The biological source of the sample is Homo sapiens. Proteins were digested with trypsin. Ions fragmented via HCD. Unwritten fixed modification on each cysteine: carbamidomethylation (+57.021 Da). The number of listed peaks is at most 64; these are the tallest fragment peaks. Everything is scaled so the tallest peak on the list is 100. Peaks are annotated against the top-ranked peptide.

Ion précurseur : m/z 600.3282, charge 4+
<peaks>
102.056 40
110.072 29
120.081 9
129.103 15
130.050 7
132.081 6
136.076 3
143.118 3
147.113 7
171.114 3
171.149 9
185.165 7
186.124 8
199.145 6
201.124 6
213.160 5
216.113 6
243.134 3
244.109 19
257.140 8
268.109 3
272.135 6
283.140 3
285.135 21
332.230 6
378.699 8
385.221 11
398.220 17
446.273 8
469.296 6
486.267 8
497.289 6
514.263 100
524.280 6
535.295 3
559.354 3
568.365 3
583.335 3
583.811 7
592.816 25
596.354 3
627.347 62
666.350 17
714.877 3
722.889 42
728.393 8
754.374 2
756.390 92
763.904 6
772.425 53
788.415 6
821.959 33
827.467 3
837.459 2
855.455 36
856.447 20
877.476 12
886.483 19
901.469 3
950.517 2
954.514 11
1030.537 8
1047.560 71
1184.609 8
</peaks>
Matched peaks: E immonium = 102.056 | H immonium = 110.072 | F immonium = 120.081 | y1-18 = 129.103 | Y immonium = 136.076 | y1 = 147.113 | VV-28 internal = 171.149 | VL-28 internal = 185.165 | GK internal = 186.124 | VV internal = 199.145 | VL internal = 213.160 | LE internal = 243.134 | FH-28 internal = 257.140 | b2 = 272.135 | FH internal = 285.135 | y3 = 332.230 | b6^2+ = 378.699 | b3 = 385.221 | LFH internal = 398.220 | y4 = 446.273 | a4 = 486.267 | VLFH internal = 497.289 | b4 = 514.263 | y9^2+ = 524.280 | y5 = 559.354 | y10^2+ = 592.816 | b5 = 627.347 | y11^2+ = 666.350 | y12^2+ = 722.889 | a6 = 728.393 | b6 = 756.390 | y13-17^2+ = 763.904 | y13^2+ = 772.425 | y14^2+ = 821.959 | a7 = 827.467 | b7-18 = 837.459 | b7 = 855.455 | y15-18^2+ = 877.476 | y15^2+ = 886.483 | y8 = 950.517 | y9-17 = 1030.537 | y9 = 1047.560 | y10 = 1184.609
Likeliest peptide: RDLEIEVVLFHPNYNINGKK
Est. probability: 99%
Chemical formula: C109H172N30O31; Monoisotopic mass: 2397.2805 Da; Precursor mass error: +1.3 ppm; Share of listed intensity explained: 87%; Protein match: Complement factor B (CFB, P00751); Neutral mass: 2397.284 Da; Order not shown by the fragments: R1-D2, N13-N15, G18-K19